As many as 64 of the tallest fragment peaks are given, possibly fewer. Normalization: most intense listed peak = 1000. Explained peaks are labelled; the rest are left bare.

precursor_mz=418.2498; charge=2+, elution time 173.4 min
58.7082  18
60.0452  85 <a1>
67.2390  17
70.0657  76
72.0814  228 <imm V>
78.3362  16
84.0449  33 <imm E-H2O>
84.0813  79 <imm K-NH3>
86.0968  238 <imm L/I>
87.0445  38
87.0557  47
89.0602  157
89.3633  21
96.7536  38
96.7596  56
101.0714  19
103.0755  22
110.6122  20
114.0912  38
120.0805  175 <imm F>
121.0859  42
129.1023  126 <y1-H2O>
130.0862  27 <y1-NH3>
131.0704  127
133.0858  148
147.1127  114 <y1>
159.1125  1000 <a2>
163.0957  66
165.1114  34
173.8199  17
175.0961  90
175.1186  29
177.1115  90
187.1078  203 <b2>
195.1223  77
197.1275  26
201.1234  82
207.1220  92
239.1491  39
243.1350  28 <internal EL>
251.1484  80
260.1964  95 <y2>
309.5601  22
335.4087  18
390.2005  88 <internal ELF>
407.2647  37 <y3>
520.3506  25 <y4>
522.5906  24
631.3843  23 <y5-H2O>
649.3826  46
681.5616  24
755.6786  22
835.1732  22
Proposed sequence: SVELFLK
Probability correct: 98%
PTMs: none; Chemical formula: C40H66N8O11; Calculated mass: 834.4851 Da; Precursor error: -0.1 ppm; Explained intensity: 59%; Backbone bonds with an ion: 5 of 6; Measured neutral mass: 834.485 Da

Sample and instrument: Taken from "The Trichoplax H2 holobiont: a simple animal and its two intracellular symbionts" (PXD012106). Organism of origin: Trichoplax sp. H2. Metaproteomics of whole Trichoplax H2 animals hosting two intracellular bacterial symbionts. Pooled samples of 10 or 30 individuals were analysed to characterise symbiont physiology. No experimental contrast between conditions is designed. Experimental condition: material: whole animals. The peptides come from proteins digested with trypsin. Setup: Q Exactive, HCD.